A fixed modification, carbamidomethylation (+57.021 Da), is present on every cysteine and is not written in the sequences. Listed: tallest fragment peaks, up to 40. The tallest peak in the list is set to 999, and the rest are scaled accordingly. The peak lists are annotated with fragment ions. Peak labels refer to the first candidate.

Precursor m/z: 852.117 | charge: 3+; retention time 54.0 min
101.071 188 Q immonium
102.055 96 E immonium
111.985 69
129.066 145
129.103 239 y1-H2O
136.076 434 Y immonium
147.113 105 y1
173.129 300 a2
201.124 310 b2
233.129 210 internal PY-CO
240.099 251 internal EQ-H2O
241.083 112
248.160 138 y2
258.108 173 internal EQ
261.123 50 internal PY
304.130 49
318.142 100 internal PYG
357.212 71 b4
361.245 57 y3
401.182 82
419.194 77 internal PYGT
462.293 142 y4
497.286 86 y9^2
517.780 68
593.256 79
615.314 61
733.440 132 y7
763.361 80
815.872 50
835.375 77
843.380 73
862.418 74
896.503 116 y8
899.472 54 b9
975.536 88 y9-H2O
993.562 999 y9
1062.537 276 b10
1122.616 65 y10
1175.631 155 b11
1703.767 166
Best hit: SLVGLKEDGYIEQEPYGTITLTK - very high
Modifications: none; Formula: C115H184N26O39; Bond coverage: 13 of 22; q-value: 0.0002; Source protein: Transcriptional regulator MntR (TPE_0797, S5ZYU5); Order not fixed by the main ion series: S1-L2, V3-G4, L5-G9, E12-Q13, G17-I19

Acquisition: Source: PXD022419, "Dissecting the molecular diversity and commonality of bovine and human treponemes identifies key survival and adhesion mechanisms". The sample: organism: Treponema pedis; material: cell pellet. For digestion, trypsin was used. The experiment used Q Exactive as its mass spectrometer.